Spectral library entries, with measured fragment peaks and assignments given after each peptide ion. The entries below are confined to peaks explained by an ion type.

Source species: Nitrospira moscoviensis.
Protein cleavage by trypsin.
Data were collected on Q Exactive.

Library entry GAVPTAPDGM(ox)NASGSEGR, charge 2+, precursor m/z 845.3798
129.066 | 8 b2
175.119 | 13 y1
228.136 | 10 b3
232.141 | 26 y2
252.135 | 79 internal PTA-H2O
270.145 | 44 internal PTA
479.266 | 10 b6-H2O
482.227 | 12 internal PTAPD
505.242 | 17 y5
565.249 | 14 y12-CH4SO++
592.269 | 33 y6
597.251 | 35 y12++
632.773 | 13 y13++
663.310 | 15 y7
731.819 | 11 y15++
777.352 | 16 y8
917.413 | 47 y10-CH4SO
981.412 | 29 y10
1096.429 | 16 y11
1129.488 | 100 y12-CH4SO
1193.486 | 90 y12
1264.519 | 10 y13
1398.633 | 25 y15-CH4SO
1462.633 | 11 y15
Confidence in the match: very high, 99%

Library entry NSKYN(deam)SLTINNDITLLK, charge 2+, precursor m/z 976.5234
136.076 | 45 imm Y
147.113 | 75 y1
174.088 | 39 a2
187.145 | 85 internal LT-CO
197.128 | 22 internal LT-H2O
198.124 | 38 internal SK-H2O
201.124 | 19 internal SL
202.083 | 56 b2
215.140 | 82 internal LT
216.135 | 88 internal SK
229.094 | 47 internal NN
242.187 | 19 y2-H2O
260.197 | 90 y2
312.167 | 57 b3-H2O
313.151 | 84 b3-NH3
330.177 | 63 b3
344.121 | 94 internal NND
373.282 | 44 y3
407.194 | 17 internal KYN(deam)
457.207 | 60 internal INND
465.250 | 17 a4
474.330 | 89 y4
475.231 | 64 b4-H2O
476.215 | 36 b4-NH3
493.241 | 100 b4
587.415 | 51 y5
608.267 | 50 b5
702.441 | 18 y6
816.482 | 27 y7
930.526 | 55 y8
1043.613 | 34 y9
1144.660 | 51 y10
1257.750 | 23 y11
1344.781 | 51 y12
1365.639 | 18 b12
1459.801 | 77 y13
1605.850 | 18 y14-NH3
1622.866 | 53 y14
Confidence in the match: very high, 99%